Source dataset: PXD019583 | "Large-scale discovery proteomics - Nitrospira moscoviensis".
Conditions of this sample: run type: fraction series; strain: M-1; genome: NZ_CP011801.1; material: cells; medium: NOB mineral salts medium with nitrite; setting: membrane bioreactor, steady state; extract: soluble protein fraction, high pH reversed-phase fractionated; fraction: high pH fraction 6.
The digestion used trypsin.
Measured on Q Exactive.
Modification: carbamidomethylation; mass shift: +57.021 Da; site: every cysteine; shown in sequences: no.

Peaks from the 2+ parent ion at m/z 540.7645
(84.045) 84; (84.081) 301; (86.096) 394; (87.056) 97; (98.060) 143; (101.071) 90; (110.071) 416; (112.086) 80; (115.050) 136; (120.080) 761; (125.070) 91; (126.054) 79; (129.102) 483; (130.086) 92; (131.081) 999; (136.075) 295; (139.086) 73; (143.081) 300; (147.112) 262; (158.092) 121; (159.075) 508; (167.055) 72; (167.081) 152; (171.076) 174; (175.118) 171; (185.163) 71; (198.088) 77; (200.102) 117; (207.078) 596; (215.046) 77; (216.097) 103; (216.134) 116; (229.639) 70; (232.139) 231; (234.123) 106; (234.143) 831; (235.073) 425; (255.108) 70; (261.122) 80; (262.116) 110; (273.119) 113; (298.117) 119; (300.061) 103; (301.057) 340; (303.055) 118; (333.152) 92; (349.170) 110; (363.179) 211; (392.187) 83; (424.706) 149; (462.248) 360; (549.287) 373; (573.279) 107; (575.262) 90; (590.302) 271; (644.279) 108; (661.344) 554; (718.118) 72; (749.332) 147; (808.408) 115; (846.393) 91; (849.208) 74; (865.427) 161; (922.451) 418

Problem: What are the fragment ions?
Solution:
| m/z | ion |
|---|---|
| 84.045 | Imm-Q-NH3 |
| 101.071 | Imm-Q |
| 112.086 | Imm-R-NH3 |
| 120.080 | Imm-F |
| 131.081 | a2 |
| 158.092 | y1-NH3 |
| 159.075 | b2 |
| 175.118 | y1 |
| 198.088 | b3-H2O |
| 216.097 | b3 |
| 232.139 | y2 |
| 255.108 | b4-H2O |
| 262.116 | GGF internal |
| 273.119 | b4 |
| 333.152 | AGGF internal |
| 363.179 | y3 |
| 424.706 | y8-NH3(2+) |
| 462.248 | y4 |
| 573.279 | y5-NH3 |
| 590.302 | y5 |
| 661.344 | y6 |
| 808.408 | y7 |
| 865.427 | y8 |
| 922.451 | y9 |

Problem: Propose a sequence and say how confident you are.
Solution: SAGGFAQVMGR
Match probability: 99%

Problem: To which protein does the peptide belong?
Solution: Large ribosomal subunit protein uL2 (rplB, A0A0K2GAK5), residues 157 to 167.

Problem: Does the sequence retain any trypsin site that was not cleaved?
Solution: Count: 0.

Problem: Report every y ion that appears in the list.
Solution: y1, y2, y3, y4, y5, y6, y7, y8 and y9.